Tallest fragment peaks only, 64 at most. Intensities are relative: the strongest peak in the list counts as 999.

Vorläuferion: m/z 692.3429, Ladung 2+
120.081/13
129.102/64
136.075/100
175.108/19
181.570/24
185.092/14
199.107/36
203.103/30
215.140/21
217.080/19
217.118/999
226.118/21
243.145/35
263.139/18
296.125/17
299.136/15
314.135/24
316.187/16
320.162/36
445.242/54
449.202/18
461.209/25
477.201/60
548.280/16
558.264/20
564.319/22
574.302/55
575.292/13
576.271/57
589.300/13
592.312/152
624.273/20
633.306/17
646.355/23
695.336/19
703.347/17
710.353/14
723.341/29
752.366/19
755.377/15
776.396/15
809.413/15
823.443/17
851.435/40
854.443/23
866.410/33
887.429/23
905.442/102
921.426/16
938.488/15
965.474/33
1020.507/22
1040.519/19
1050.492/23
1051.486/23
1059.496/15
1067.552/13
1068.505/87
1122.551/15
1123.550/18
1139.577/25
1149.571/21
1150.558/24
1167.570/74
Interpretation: TTNKFPSEYVPT
Posterior probability: 99%
Modified residues: none
Calculated monoisotopic mass: 1382.6718 Da
Precursor error: -0.4 ppm
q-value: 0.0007
From protein: Cell division control protein 42 homolog (CDC42, P60953)
Organism: Homo sapiens
Measured neutral mass: 1382.671 Da
Specificity: one end was not made by the enzyme
Stretches of unproven order: P11-T12
Peak labels: F immonium = 120.081, Y immonium = 136.075, a2 = 175.108, b2-H2O = 185.092, y2-H2O = 199.107, b2 = 203.103, y2 = 217.118, internal NK = 243.145, internal YV = 263.139, internal PSE-H2O = 296.125, b3-H2O = 299.136, internal PSE = 314.135, y3 = 316.187, b4 = 445.242, internal PSEY = 477.201, a5 = 564.319, b5-H2O = 574.302, b5-NH3 = 575.292, internal PSEYV = 576.271, b5 = 592.312, y11-NH3++ = 633.306, y6 = 695.336, b7 = 776.396, b8-H2O = 887.429, b8 = 905.442, y8-H2O = 921.426, b9-H2O = 1050.492, b9-NH3 = 1051.486, y9 = 1067.552, b9 = 1068.505, a10 = 1139.577, b10-H2O = 1149.571, b10-NH3 = 1150.558, b10 = 1167.570

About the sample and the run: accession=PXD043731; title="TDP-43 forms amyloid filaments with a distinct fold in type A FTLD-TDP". Sample origin: Homo sapiens. The peptides come from proteins digested with chymotrypsin. The fragmentation method was HCD, and the measurements were made on Orbitrap Eclipse.